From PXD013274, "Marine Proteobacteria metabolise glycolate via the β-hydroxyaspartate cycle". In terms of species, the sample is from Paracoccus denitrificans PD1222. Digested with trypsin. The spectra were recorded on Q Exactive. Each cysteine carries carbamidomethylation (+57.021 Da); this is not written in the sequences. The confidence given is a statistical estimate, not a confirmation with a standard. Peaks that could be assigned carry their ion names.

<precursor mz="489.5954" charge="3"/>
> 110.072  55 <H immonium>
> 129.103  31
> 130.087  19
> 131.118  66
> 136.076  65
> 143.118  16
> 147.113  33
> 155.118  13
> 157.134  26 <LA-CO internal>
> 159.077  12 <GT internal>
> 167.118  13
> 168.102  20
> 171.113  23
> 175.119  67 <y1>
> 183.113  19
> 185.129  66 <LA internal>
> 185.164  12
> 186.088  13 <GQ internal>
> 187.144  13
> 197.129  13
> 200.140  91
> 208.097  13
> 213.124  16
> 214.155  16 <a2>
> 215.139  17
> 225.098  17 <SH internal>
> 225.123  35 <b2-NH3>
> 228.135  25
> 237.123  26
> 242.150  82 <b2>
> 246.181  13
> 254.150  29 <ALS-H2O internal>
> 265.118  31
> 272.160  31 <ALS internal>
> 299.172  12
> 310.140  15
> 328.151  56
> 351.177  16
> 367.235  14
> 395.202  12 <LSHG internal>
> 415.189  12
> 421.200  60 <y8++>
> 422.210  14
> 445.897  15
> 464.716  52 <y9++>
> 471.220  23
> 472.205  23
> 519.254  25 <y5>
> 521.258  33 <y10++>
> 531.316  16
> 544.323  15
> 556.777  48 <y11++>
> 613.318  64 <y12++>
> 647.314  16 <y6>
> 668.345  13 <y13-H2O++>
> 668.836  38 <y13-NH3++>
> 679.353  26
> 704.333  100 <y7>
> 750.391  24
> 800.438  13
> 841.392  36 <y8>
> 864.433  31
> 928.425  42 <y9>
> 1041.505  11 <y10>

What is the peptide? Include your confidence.
IQLALSHGQGTADR [very high, 99%]